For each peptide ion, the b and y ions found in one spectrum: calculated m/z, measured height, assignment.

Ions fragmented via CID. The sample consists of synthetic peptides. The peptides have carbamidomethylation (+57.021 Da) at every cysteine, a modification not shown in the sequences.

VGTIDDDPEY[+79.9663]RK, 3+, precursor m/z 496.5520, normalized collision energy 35
157.097 10 b2
258.145 10 b3
273.625 30 y3²⁺
371.229 10 b4
386.673 999 y5²⁺
444.187 220 y6²⁺
486.256 10 b5
501.700 20 y7²⁺
546.244 10 y3
559.214 310 y8²⁺
601.283 10 b6
615.756 210 y9²⁺
666.279 280 y10²⁺
694.790 260 y11²⁺
716.310 70 b7

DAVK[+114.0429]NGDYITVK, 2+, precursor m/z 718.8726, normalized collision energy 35
246.181 50 y2
286.140 110 b3
347.229 250 y3
369.705 10 y6²⁺
460.313 80 y4
489.220 10 b8²⁺
528.278 250 b4
545.762 30 b9²⁺
576.306 949 y9²⁺
596.286 20 b10²⁺
623.376 210 y5
625.841 789 y10²⁺
642.321 110 b5
645.820 70 b11²⁺
661.359 729 y11²⁺
699.342 50 b6
738.403 60 y6
795.425 360 y7
814.369 120 b7
909.468 999 y8
977.432 30 b8
1090.516 130 b9
1151.605 230 y9
1191.564 80 b10
1290.632 110 b11

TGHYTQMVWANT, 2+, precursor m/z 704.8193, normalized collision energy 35
234.108 49 y2
296.135 25 b3
305.146 62 y3
344.656 49 b6²⁺
410.176 25 b7²⁺
459.199 74 b4
491.225 432 y4
552.750 123 b9²⁺
560.246 62 b5
588.269 247 b10²⁺
590.293 74 y5
625.785 25 y10²⁺
645.290 913 b11²⁺
654.296 86 y11²⁺
688.305 271 b6
721.334 12 y6
819.345 123 b7
849.392 25 y7
918.414 999 b8
950.440 12 y8
1104.493 419 b9
1175.530 333 b10

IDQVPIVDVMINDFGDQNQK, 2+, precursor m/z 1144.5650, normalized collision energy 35
357.177 120 b3
389.214 60 y3
456.245 180 b4
517.273 70 y4
553.298 20 b5
589.775 30 y10²⁺
632.300 120 y5
655.296 120 y11²⁺
666.382 130 b6
689.321 330 y6
762.343 50 y13²⁺
765.451 240 b7
811.878 60 y14²⁺
836.390 380 y7
868.420 40 y15²⁺
880.477 150 b8
916.946 739 y16²⁺
951.417 340 y8
966.480 190 y17²⁺
979.546 270 b9
1030.510 170 y18²⁺
1065.460 959 y9
1088.023 210 y19²⁺
1110.586 340 b10
1178.544 480 y10
1223.670 300 b11
1309.584 629 y11
1337.713 120 b12
1408.653 320 y12
1452.740 120 b13
1523.679 500 y13
1599.809 60 b14
1622.748 220 y14
1656.830 100 b15
1735.832 50 y15
1771.857 80 b16
1832.885 999 y16
1931.953 20 y17

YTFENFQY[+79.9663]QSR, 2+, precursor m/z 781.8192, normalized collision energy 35
262.151 70 y2
265.118 40 b2
390.210 180 y3
412.187 40 b3
454.687 20 y6²⁺
511.708 50 y7²⁺
541.229 170 b4
576.229 20 y8²⁺
633.239 609 y4
649.764 999 y9²⁺
655.272 160 b5
700.288 130 y10²⁺
761.298 539 y5
802.341 90 b6
908.366 659 y6
930.399 110 b7
1022.409 769 y7
1151.452 230 y8
1173.429 70 b8
1298.520 190 y9
1301.487 70 b9
1388.520 50 b10

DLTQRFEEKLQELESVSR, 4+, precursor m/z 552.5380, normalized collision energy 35
224.629 20 y4²⁺
229.118 60 b2
262.151 60 y2
289.151 10 y5²⁺
330.166 10 b3
345.693 20 y6²⁺
361.219 50 y3
445.722 20 b7²⁺
448.251 240 y4
506.591 70 b12³⁺
530.785 10 y9²⁺
531.942 20 y13³⁺
544.286 589 b13³⁺
577.294 230 y5
583.976 30 y14³⁺
587.300 180 b14³⁺
616.311 50 b15³⁺
626.662 110 y15³⁺
630.833 10 b10²⁺
649.334 20 b16³⁺
659.354 40 y11²⁺
660.345 999 y16³⁺
678.344 10 b17³⁺
690.378 20 y6
694.862 20 b11²⁺
723.875 20 y12²⁺
759.383 380 b12²⁺
797.410 20 y13²⁺
815.925 130 b13²⁺
880.447 80 b14²⁺
923.963 10 b15²⁺